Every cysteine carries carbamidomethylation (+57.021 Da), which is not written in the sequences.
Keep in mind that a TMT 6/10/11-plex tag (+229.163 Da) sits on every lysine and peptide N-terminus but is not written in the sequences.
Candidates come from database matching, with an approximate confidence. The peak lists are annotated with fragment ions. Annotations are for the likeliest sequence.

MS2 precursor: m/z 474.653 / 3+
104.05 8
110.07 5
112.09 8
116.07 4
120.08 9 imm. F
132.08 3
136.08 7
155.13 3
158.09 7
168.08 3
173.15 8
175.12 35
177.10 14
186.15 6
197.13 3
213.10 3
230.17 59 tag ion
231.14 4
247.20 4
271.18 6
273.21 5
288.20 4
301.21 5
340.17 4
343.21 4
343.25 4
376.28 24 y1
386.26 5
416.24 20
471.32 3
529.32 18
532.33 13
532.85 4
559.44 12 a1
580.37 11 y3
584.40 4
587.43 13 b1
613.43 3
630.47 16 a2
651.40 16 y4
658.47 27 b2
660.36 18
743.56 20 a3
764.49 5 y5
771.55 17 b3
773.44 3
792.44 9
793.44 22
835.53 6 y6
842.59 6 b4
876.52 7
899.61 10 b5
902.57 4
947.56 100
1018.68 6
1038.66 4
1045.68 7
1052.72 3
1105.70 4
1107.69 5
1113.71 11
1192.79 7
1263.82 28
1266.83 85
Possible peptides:
- KAIAGFK (almost certain, 99%)
Elemental formula: C59[13C]12H119N12[15N]3O14
Calculated mass: 1420.9375 Da
Backbone bonds with an ion: 6 of 6
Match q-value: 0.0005
Stretches of unproven order: none

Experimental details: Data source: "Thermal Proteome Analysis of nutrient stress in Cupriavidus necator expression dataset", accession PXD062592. Organism(s): Cupriavidus necator H16. Experimental condition: strain: H16; material: cells. The peptides result from digestion with trypsin. Analysis was carried out on Q Exactive. Charge deconvolution was applied to those fragments whose charge was readable.